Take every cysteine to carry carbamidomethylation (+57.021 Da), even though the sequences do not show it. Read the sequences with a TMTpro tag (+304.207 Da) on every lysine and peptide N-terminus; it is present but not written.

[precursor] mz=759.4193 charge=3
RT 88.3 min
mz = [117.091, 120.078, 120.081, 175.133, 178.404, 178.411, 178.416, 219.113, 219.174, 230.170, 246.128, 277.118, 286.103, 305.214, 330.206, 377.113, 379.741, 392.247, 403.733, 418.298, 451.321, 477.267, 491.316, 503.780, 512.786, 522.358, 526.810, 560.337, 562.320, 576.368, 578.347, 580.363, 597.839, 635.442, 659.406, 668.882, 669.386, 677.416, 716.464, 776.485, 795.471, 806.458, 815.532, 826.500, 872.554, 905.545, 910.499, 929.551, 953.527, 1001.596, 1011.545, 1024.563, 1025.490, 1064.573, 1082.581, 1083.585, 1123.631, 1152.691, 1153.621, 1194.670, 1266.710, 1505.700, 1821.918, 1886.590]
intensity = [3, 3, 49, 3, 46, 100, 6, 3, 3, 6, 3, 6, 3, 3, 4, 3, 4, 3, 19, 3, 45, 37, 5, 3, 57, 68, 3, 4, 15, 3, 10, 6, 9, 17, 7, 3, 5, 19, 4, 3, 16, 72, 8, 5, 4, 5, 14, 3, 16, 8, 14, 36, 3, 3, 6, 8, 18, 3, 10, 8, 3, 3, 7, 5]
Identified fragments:
* 806.458 = b5
* 522.358 = y2
* 120.081 = Imm-F
* 451.321 = y1
* 1024.563 = b7
* 677.416 = b4
* 1123.631 = b8
* 635.442 = y3
* 953.527 = b6
* 795.471 = y4
* 910.499 = y5
* 1011.545 = y6
* 578.347 = b3
* 1153.621 = y8
* 1194.670 = b9
* 659.406 = b4-H2O
* 277.118 = internal EF
* 1082.581 = y7
* 491.316 = b2
* 560.337 = b3-H2O
* 377.113 = internal TDC
* 219.113 = internal FA
* 1064.573 = y7-H2O
* 392.247 = b1
* 305.214 = cleaved tag
Ranked matches:
  SVSVEFAVAATDCIAK	0.99
Modified residues: only the fixed ones | Elemental formula: C88[13C]14H168N20[15N]4O31S | Monoisotopic mass: 2275.2379 Da | Explained intensity: 52% | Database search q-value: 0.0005 | Protein's organism: Bos taurus | Measured neutral mass: 2275.236 Da

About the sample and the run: Origin (species): Homo sapiens. Sample conditions: strain: HCT116; material: cell lysate; extract: soluble fraction after 48-58 °C heat gradient; multiplexed treatments: water control, O-acetyl-ADP-ribose, ADP-ribose, nicotinamide, NAD, AMP (1 mM each). The proteins underwent trypsin digestion. Mass spectrometer Orbitrap Fusion Lumos, fragmentation HCD.